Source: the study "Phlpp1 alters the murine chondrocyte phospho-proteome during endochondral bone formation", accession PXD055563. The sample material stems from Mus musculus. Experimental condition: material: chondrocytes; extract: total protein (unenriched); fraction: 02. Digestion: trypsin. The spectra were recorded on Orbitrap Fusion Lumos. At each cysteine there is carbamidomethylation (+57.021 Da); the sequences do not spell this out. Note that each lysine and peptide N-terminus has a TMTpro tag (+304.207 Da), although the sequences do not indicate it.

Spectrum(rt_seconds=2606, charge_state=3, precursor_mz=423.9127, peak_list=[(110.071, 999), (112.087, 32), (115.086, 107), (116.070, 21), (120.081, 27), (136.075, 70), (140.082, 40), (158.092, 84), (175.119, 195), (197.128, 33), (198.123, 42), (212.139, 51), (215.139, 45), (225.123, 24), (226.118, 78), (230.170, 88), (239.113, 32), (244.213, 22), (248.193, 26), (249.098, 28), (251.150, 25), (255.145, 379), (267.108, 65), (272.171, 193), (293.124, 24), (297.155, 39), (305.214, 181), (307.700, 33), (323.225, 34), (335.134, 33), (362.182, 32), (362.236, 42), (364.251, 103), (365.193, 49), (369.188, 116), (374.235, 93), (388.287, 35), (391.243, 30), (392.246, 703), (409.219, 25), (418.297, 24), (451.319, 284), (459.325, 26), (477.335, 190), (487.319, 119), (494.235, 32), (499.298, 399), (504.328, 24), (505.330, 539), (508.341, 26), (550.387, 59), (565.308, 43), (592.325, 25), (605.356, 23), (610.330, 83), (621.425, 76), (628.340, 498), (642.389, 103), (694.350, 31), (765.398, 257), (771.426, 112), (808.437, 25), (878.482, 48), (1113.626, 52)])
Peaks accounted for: 175.119 is y1 +R; 272.171 is y2 +P; 499.298 is y4 +LN; 628.340 is y5 +E; 765.398 is y6 +H; 878.482 is y7 +L; 392.246 is b1 +S; 505.330 is b2 +L; 642.389 is b3 +H; 771.426 is b4 +E; 158.092 is y1-NH3; 255.145 is y2-NH3; 369.188 is y3-NH3; 610.330 is y5-H2O; 487.319 is b2-H2O; 364.251 is a1; 477.335 is a2; 239.113 is int(HE-CO); 249.098 is int(HE-H2O); 251.150 is int(LH); 267.108 is int(HE); 494.235 is int(HELN); 110.071 is imm H; 112.087 is imm R-NH3; 305.214 is intact tag
Peptide call: SLHELNPR [almost certain, 99%]
Mods: only the fixed ones | Molecular formula: C49[13C]7H93N15[15N]2O16 | Calculated mass: 1268.7162 Da | Explained intensity: 75% | Cleavages seen: 6 of 7 | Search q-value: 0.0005 | Precursor neutral mass: 1268.716 Da | Order taken from the database: L5-N6